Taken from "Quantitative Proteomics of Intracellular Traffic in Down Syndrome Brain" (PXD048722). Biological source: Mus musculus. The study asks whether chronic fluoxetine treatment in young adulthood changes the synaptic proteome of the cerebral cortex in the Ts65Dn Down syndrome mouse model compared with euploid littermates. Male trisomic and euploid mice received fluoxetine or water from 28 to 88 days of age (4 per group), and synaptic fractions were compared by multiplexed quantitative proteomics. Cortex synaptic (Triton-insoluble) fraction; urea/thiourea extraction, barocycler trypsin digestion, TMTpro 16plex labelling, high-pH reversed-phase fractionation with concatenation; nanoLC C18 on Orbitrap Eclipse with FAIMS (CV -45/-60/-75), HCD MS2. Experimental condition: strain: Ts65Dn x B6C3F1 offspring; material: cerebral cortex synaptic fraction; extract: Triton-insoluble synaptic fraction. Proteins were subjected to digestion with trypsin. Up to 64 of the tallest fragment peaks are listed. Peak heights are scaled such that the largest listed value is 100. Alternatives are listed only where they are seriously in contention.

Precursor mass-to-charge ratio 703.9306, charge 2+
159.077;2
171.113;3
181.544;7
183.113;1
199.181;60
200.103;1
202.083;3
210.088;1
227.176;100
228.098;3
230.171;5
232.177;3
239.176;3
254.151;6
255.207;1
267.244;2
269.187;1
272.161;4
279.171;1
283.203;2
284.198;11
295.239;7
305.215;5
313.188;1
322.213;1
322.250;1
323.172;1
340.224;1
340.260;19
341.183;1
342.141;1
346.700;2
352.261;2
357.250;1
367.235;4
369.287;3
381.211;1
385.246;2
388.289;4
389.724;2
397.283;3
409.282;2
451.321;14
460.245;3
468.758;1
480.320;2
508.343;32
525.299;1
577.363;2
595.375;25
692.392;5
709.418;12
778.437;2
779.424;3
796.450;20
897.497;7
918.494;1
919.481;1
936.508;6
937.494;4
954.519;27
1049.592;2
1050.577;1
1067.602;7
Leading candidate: LLLLGTSNSGK(tmtpro)
Probability correct: 99%
Mods: a TMTpro tag on K11; Elemental formula: C56[13C]7H112N14[15N]2O19; Monoisotopic mass: 1405.8465 Da; Mass error: +0.1 ppm; Explained intensity: 84%; Backbone bonds with an ion: 9 of 10; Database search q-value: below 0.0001; From protein: Guanine nucleotide-binding protein G(z) subunit alpha (Gnaz, O70443); Residues: 36-46; Precursor neutral mass: 1405.847 Da
Fragment ions: 451.32 y1; 508.34 y2; 595.38 y3; 709.42 y4; 796.45 y5; 897.50 y6; 954.52 y7; 1067.60 y8; 227.18 b2; 340.26 b3; 577.36 y3-H2O; 692.39 y4-NH3; 778.44 y5-H2O; 779.42 y5-NH3; 389.72 y5-H2O^2; 936.51 y7-H2O; 937.49 y7-NH3; 468.76 y7-H2O^2; 1049.59 y8-H2O; 1050.58 y8-NH3; 525.30 y8-H2O^2; 322.25 b3-H2O; 199.18 a2; 159.08 internal GT; 171.11 internal LG; 202.08 internal SN; 254.15 internal LGT-H2O; 272.16 internal LGT; 284.20 internal LLG; 385.25 internal LLGT; 397.28 internal LLLG; 305.22 cleaved tag